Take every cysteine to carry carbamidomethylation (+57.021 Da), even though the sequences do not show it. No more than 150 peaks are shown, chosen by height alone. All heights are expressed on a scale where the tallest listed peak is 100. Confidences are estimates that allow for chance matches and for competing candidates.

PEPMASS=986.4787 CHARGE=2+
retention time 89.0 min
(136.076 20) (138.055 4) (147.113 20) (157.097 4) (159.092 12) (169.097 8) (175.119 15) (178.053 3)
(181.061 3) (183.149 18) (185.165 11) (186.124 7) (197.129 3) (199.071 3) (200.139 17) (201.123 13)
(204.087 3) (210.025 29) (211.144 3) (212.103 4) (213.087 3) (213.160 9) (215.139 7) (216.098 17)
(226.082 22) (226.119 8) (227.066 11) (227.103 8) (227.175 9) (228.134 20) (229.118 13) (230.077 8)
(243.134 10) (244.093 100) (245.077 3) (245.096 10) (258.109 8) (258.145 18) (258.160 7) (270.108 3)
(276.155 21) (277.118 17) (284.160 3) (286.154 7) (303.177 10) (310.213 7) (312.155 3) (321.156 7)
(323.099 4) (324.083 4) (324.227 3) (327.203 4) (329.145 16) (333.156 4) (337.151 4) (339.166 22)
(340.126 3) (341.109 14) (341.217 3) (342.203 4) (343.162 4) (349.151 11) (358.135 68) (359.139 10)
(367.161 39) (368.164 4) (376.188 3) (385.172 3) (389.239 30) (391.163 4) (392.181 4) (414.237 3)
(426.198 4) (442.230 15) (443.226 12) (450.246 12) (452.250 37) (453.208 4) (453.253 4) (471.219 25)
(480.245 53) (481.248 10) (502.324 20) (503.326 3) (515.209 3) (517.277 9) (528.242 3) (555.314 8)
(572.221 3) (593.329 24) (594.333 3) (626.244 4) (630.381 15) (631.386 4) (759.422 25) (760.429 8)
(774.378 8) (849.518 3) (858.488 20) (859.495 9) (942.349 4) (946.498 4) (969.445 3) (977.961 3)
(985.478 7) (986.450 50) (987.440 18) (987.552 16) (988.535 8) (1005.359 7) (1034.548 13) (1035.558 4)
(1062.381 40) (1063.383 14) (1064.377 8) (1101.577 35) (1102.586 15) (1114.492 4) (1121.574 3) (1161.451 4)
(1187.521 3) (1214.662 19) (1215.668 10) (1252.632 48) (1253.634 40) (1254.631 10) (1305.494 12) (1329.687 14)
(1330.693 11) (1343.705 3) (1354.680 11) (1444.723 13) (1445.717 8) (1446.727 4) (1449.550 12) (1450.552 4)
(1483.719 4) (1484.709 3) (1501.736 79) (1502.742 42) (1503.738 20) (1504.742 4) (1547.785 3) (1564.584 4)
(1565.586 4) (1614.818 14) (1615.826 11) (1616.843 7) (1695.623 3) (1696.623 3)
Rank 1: NENLGDDLNEVEQLLEK
How sure: 0.99
Modifications: none | Theoretical neutral mass: 1970.9433 Da | Share of listed intensity explained: 48% | Backbone bonds with an ion: 14 of 16 | Source protein: PH domain-containing protein (PLOB_00033706, A0ABN8P3D7) | Protein's organism: Porites lobata | Stretches of unproven order: N1-E2, N9-E10
What each peak is:
147.113 y1
200.139 internal-NL-CO
201.123 internal-DL-CO
215.139 internal-LE-CO
216.098 a2
226.082 b2-H2O
227.066 b2-NH3
227.175 internal-LL
228.134 internal-NL
229.118 internal-DL
243.134 internal-LE
244.093 b2
245.096 b2 iso1
258.109 internal-EQ
258.145 y2-H2O
276.155 y2
340.126 b3-H2O
341.109 b3-NH3
343.162 internal-DLN
358.135 b3
359.139 b3 iso1
389.239 y3
443.226 a4
453.208 b4-H2O
471.219 b4
502.324 y4
503.326 y4 iso1
528.242 b5
626.244 b6-NH3
630.381 y5
631.386 y5 iso1
759.422 y6
760.429 y6 iso1
858.488 y7
859.495 y7 iso1
977.961 p-NH3^2
1101.577 y9
1102.586 y9 iso1
1214.662 y10
1215.668 y10 iso1
1329.687 y11
1330.693 y11 iso1
1444.723 y12
1445.717 y12 iso1
1446.727 y12 iso2
1483.719 y13-H2O
1501.736 y13
1502.742 y13 iso1
1503.738 y13 iso2
1504.742 y13 iso3
1614.818 y14
1615.826 y14 iso1

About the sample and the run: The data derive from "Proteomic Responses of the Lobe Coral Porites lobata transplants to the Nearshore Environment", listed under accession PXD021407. The sample comes from Porites lobata. The sample: material: coral fragment; extract: host S9 post-mitochondrial protein fraction, tryptic digest. Proteolytic enzyme: trypsin. Fragmentation by HCD; spectra measured on Q Exactive.